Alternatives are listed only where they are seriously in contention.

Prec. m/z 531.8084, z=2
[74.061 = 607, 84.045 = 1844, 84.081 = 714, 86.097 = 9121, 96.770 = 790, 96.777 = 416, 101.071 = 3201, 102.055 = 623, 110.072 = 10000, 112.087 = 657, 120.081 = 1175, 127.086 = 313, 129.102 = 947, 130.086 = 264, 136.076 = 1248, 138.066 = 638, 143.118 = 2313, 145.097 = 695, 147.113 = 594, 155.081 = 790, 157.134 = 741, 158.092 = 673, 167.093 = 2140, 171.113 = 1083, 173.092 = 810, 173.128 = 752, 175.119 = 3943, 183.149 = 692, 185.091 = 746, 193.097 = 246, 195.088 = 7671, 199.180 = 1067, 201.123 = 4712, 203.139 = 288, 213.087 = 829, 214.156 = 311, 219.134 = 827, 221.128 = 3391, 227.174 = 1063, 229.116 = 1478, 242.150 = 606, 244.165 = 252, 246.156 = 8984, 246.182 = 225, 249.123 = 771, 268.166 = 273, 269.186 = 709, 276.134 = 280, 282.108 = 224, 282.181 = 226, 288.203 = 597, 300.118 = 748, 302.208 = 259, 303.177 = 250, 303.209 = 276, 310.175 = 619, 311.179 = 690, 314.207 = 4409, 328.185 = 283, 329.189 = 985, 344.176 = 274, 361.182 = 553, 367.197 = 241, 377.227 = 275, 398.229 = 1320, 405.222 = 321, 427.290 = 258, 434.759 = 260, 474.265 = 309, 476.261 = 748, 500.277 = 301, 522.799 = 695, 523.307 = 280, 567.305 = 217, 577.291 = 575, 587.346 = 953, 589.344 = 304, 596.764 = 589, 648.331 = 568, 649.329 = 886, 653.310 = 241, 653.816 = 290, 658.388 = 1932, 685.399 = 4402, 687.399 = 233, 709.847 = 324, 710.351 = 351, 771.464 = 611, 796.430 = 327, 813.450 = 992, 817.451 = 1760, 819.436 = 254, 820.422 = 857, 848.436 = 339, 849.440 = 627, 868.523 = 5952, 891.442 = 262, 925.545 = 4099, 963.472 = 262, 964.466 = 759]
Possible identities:
1. HGPIALLDAR - 99%
Modifications: none
Elemental formula: C47H79N15O13
Error: +3.8 ppm
Matched intensity: 57%
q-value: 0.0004
Fragment matches:
ion	m/z
Imm-L/I	86.097
Imm-H	110.072
Imm-R-NH3	112.087
int GP-CO	127.086
int GP	155.081
y1-NH3	158.092
a2	167.093
y1	175.119
b2	195.088
int LL-CO	199.180
int LD-CO	201.123
int LL	227.174
int LD	229.116
y2	246.156
int GPI	268.166
int PIA	282.181
y3	361.182
y7-H2O²⁺	377.227
b4	405.222
y8²⁺	434.759
y4	474.265
b5	476.261
parent-H2O²⁺	522.799
y5	587.346
b6	589.344
y6	658.388
y7	771.464
b8	817.451
y8	868.523
y9	925.545

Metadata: Sample details: organism: Synechococcus; treatment: cyanophage infection. The protein sample was treated with trypsin for digestion. Data were collected with HCD fragmentation on Q Exactive.